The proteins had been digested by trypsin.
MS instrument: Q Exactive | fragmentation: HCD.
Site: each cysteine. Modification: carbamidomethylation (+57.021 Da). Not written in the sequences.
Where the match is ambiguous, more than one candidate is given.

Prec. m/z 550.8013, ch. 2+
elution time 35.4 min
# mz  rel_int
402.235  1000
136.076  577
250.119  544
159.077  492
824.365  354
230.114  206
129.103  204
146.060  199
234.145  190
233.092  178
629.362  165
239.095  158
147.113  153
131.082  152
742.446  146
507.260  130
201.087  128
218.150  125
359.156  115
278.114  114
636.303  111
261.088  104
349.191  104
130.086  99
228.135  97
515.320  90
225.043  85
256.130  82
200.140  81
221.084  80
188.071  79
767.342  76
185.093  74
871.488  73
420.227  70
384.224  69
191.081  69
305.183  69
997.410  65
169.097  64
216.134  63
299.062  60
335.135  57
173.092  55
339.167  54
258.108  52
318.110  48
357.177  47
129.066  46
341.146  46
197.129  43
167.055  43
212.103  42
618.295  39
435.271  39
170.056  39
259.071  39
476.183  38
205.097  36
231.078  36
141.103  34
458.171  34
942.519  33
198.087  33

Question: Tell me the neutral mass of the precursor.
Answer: A neutral mass of 1099.588 Da follows from (m/z − 1.00728) × 2.

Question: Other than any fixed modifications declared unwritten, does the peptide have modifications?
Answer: No, none.

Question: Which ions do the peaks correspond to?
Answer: y1 +K at 147.113, y2 +S at 234.145, y3 +A at 305.183, y4 +P at 402.235, y5 +I at 515.320, y6 +N at 629.362, y7 +I at 742.446, y8 +E at 871.488, y9 +A at 942.519, b2 +TG at 159.077, b3 +A at 230.114, b4 +E at 359.156, y1-H2O at 129.103, y1-NH3 at 130.086, y2-H2O at 216.134, y4-H2O at 384.224, b3-H2O at 212.103, b4-H2O at 341.146, a2 at 131.082, internal PAS at 256.130, internal GAE at 258.108, internal EIN-H2O at 339.167, internal EIN at 357.177

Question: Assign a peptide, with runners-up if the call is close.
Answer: TGAEINIPASK
Probability correct: 99%
Probably co-isolated: NYGMESAMAK, charge 2, m/z 551.24; its peaks: y2 at 218.150, b2 at 278.114, b3 at 335.135, y3 at 349.191, y4 at 420.227, y5 at 507.260, y6 at 636.303, y7 at 767.342, y8 at 824.365